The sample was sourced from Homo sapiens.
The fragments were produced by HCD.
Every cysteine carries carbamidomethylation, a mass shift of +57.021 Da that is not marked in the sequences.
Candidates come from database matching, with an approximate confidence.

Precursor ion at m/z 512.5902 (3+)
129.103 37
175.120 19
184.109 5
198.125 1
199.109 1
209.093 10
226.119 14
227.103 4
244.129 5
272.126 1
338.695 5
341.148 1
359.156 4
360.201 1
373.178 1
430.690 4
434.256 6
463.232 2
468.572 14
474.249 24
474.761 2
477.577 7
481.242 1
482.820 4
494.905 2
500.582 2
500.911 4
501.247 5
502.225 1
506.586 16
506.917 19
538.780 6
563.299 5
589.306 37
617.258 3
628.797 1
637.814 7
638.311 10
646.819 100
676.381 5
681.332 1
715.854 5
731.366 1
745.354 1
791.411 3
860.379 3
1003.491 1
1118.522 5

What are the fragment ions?
* 175.120 = y1 +R
* 434.256 = y3 +MK
* 563.299 = y4 +E
* 676.381 = y5 +I
* 338.695 = y5++
* 791.411 = y6 +D
* 538.780 = y8++ +ER
* 589.306 = y9++ +T
* 646.819 = y10++ +D
* 474.249 = y11+++ +K
* 244.129 = b2 +DK
* 359.156 = b3 +D
* 745.354 = b6 +TER
* 373.178 = b6++
* 860.379 = b7 +D
* 430.690 = b7++
* 681.332 = b11++
* 637.814 = y10-H2O++
* 638.311 = y10-NH3++
* 226.119 = b2-H2O
* 227.103 = b2-NH3
* 341.148 = b3-H2O
* 506.586 = p-H2O+++
* 506.917 = p-NH3+++
* 502.225 = DTER internal

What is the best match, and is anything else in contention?
DKDTERDIEMKR, firm